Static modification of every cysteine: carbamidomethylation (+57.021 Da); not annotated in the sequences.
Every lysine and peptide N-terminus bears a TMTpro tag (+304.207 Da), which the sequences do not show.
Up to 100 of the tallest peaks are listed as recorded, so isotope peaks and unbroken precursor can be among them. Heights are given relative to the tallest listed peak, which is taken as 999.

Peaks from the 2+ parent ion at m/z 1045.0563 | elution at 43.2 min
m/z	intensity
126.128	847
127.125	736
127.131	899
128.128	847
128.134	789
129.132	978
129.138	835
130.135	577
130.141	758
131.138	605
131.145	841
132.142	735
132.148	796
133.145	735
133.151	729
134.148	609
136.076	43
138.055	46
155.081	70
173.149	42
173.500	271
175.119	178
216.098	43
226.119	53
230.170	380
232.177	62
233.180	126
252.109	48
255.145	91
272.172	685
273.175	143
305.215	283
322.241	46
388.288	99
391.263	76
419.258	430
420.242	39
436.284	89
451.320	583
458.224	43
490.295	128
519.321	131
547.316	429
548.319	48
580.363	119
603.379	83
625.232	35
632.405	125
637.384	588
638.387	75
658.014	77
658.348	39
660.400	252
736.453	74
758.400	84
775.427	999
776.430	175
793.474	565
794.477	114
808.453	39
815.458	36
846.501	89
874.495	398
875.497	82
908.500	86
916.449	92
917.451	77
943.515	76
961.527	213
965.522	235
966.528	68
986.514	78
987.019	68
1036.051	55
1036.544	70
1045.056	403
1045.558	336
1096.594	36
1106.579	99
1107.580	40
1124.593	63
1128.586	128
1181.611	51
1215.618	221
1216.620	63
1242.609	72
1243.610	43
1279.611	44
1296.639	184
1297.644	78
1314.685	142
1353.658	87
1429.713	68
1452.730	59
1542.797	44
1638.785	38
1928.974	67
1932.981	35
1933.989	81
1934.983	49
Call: NQLDVSYGDGVGEK (firm, 99%)
Chemical formula: C78[13C]14H147N19[15N]4O31
Calculated monoisotopic mass: 2088.0984 Da
Bond coverage: 13 of 13
Taxon: Rattus norvegicus
Precursor neutral mass: 2088.098 Da
Assigned peaks: 775.43 is b4, 129.13 is reporter, 127.13 is reporter, 126.13 is reporter, 128.13 is reporter, 131.15 is reporter, 129.14 is reporter, 132.15 is reporter, 128.13 is reporter, 130.14 is reporter, 127.13 is reporter, 132.14 is reporter, 133.15 is reporter, 133.15 is reporter, 134.15 is reporter, 131.14 is reporter, 637.38 is y3, 451.32 is y1, 130.14 is reporter, 793.47 is y5, 419.26 is b1, 547.32 is b2, 1045.06 is parent 2+, 874.50 is b5, 1045.56 is parent 2+ isotope, 305.22 is cleaved tag, 660.40 is b3, 965.52 is y7, 1215.62 is y9, 961.53 is b6, 1296.64 is b9, 776.43 is b4 isotope, 1314.69 is y10, 519.32 is a2, 1128.59 is y8, 632.41 is a3, 580.36 is y2, 794.48 is y5 isotope, 1106.58 is b7-H2O, 846.50 is a5, 1353.66 is b10, 908.50 is y6, 758.40 is b4-NH3, 875.50 is b5 isotope, 1297.64 is b9 isotope, 391.26 is a1, 943.52 is b6-H2O, 638.39 is y3 isotope, 736.45 is y4, 1036.54 is parent-H2O 2+ isotope, 1429.71 is y11, 966.53 is y7 isotope, 1124.59 is b7, 1216.62 is y9 isotope, 1452.73 is b11, 1036.05 is parent-H2O 2+, 1181.61 is b8, 548.32 is b2 isotope, 1542.80 is y12, 1279.61 is b9-NH3, 136.08 is imm(Y), 1107.58 is b7-H2O isotope, 1638.79 is b13, 1096.59 is a7

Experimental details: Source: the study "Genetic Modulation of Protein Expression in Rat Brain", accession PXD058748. The biological source of the sample is Rattus norvegicus. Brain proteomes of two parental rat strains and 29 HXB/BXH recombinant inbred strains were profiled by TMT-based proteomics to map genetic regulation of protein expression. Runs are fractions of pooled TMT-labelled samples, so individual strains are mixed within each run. The sample: material: whole brain. The proteins underwent trypsin digestion. Spectra were recorded on Orbitrap Fusion using HCD fragmentation.